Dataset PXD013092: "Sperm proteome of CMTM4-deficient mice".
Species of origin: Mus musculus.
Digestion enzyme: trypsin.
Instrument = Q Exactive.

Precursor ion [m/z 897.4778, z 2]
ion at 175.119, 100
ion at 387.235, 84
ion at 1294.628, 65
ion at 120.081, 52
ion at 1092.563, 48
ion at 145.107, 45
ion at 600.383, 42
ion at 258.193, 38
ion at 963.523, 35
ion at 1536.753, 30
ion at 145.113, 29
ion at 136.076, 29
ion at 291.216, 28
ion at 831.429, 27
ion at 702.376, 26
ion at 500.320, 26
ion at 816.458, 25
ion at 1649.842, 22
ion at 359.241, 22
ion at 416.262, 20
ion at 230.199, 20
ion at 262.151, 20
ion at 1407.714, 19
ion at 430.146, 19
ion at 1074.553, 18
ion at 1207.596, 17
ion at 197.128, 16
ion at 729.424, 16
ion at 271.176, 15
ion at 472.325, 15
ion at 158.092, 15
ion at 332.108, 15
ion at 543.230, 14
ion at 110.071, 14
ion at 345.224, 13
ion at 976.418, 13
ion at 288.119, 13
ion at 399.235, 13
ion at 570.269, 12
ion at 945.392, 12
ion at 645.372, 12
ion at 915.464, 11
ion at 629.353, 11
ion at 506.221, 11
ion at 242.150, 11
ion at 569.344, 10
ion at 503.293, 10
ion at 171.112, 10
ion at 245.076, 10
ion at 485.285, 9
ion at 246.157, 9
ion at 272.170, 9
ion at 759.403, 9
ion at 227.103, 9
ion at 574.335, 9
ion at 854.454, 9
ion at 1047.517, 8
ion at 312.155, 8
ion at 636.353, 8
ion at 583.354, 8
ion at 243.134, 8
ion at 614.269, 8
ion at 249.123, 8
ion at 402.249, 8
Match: [iTRAQ4plex]-LEISDEFSEAIGALR (confident, 99%)
Monoisotopic mass: 1792.9329 Da; Share of listed intensity explained: 66%; Bonds covered: 12 of 14; From protein: EH domain-containing protein 2 (Ehd2, Q8BH64); Measured neutral mass: 1792.941 Da; Residues the ladder does not order: A10-I11, A13-L14
Peak assignments: 120.081 is immonium F; 158.092 is y1-NH3; 171.112 is int(IG); 175.119 is y1; 230.199 is a1; 242.150 is int(AIG); 243.134 is int(EI); 245.076 is int(DE); 258.193 is b1; 271.176 is y2-NH3; 288.119 is int(SEA); 332.108 is int(SDE); 359.241 is y3; 387.235 is b2; 399.235 is y4-NH3; 416.262 is y4; 472.325 is a3; 500.320 is b3; 569.344 is b4-H2O; 583.354 is y6-NH3; 600.383 is y6; 702.376 is b5; 729.424 is y7; 816.458 is y8; 831.429 is b6; 963.523 is y9; 1047.517 is b8-H2O; 1074.553 is y10-H2O; 1092.563 is y10; 1207.596 is y11; 1294.628 is y12; 1407.714 is y13; 1536.753 is y14